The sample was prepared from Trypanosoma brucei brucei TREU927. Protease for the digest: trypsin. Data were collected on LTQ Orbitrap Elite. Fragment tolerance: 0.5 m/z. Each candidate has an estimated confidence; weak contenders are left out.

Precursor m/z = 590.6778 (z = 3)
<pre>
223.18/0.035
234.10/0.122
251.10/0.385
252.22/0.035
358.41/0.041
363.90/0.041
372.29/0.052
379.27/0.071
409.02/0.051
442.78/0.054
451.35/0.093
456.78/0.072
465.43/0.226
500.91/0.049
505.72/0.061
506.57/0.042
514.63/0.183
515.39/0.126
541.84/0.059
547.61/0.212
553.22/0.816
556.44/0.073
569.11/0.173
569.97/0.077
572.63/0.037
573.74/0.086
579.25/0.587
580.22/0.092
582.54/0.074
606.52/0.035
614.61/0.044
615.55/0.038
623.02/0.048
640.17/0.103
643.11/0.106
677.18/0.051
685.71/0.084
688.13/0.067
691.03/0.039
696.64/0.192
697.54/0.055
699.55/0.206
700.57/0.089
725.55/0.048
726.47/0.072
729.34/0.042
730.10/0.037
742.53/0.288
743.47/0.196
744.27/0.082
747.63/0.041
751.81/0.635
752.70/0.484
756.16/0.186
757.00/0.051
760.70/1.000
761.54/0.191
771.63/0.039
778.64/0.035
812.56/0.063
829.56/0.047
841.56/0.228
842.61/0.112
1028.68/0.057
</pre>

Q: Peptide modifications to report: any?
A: No reportable modification.

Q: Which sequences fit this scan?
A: LHQLNHWVQQLIIK, very strong, 99%

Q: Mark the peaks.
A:
a2	223.18
b2	251.10
b3	379.27
b7++	465.43
y8++ or b8++	514.63
y13+++	553.22
b9++	579.25
b5	606.52
y5	614.61
y10++	640.17
b10++	643.11
y11++	696.64
b11++	699.55
b6-NH3	726.47
y6	742.53
b12++	756.16
y12++	760.70
b13++	812.56
y7	841.56
y7 13C	842.61
b8	1028.68

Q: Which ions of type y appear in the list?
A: y5, y6, y7, y10, y11, y12 and y13.